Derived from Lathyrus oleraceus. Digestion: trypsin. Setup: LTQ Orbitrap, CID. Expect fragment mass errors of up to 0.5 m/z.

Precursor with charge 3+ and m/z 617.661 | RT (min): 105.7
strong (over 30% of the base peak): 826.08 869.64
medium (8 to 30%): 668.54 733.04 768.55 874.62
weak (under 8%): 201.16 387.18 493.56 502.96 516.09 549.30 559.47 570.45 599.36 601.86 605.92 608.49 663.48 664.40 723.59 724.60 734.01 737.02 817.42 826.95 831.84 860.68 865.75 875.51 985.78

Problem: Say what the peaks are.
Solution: 664.40 (y5), 559.47 (y9(2+)), 668.54 (y11(2+) +SM), 733.04 (y12(2+) +E), 768.55 (y13(2+) +A), 826.08 (y14(2+) +D), 869.64 (y15(2+) +S), 201.16 (b2 +LS), 860.68 (y15-H2O(2+))

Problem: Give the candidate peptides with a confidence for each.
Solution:
1. LSDAESMIVLKDFLNR	high

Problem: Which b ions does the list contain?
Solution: b2.

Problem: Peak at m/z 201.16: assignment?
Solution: m/z: 201.16 | Ion: b2 | Description: the first 2 residues (LS), charge 1+

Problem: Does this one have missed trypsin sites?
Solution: The enzyme failed to cut after K11, giving a count of 1.